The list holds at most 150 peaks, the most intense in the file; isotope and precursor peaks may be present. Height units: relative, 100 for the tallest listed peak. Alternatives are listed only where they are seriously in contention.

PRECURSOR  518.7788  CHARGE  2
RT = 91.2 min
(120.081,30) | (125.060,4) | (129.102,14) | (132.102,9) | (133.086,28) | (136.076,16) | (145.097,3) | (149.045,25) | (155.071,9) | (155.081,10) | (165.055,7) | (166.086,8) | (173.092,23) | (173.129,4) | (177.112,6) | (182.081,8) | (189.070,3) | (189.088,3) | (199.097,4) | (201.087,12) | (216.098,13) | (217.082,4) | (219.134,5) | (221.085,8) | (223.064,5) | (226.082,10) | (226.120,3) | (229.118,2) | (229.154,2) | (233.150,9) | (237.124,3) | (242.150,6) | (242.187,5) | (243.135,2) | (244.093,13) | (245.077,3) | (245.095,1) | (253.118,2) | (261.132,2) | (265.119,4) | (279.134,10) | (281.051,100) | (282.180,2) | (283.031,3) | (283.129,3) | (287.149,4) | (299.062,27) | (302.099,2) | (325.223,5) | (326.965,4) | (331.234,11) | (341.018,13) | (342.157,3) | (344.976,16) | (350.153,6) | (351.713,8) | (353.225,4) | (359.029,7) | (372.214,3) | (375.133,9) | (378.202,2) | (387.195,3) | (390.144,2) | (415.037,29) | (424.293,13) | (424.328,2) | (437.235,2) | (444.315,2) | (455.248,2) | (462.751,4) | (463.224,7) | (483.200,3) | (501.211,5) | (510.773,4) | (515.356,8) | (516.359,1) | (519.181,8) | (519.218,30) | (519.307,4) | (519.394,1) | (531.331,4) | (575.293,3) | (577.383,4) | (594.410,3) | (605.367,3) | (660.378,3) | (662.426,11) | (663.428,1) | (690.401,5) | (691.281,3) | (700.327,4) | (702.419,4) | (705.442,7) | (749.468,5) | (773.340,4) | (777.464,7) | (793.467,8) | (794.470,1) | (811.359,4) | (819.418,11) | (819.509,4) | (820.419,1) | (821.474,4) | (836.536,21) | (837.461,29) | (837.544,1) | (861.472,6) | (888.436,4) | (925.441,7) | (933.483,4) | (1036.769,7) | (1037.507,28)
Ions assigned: 132.10 is y1; 331.23 is y3; 444.32 is y4; 515.36 is y5; 662.43 is y6; 793.47 is y7; 244.09 is b2; 375.13 is b3; 226.08 is b2-H2O; 888.44 is b8-NH3; 216.10 is a2; 120.08 is immonium F; 245.10 is b2 13C; 516.36 is y5 13C; 663.43 is y6 13C; 794.47 is y7 13C
Likeliest peptide: NEMFAIKAL
Confidence in the match: almost certain
Modified residues: none
Mass error: +0.7 ppm
Share of listed intensity explained: 15%
Cleavages seen: 6 of 8
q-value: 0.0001
Species: Homo sapiens
Observed mass: 1035.543 Da
Residues the ladder does not order: N1-E2, K7-A8
Probably mixed in: AEFARIMSI, charge 2, m/z 519.28; its peaks: 201.09 is b2; 219.13 is y2; 575.29 is b5; 690.40 is y6; 819.42 is b7; 837.46 is y7

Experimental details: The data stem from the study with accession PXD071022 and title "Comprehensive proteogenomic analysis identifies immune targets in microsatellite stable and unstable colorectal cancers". Sampled organism(s): Homo sapiens. The peptides were measured without protease digestion. Instrument: Orbitrap Ascend.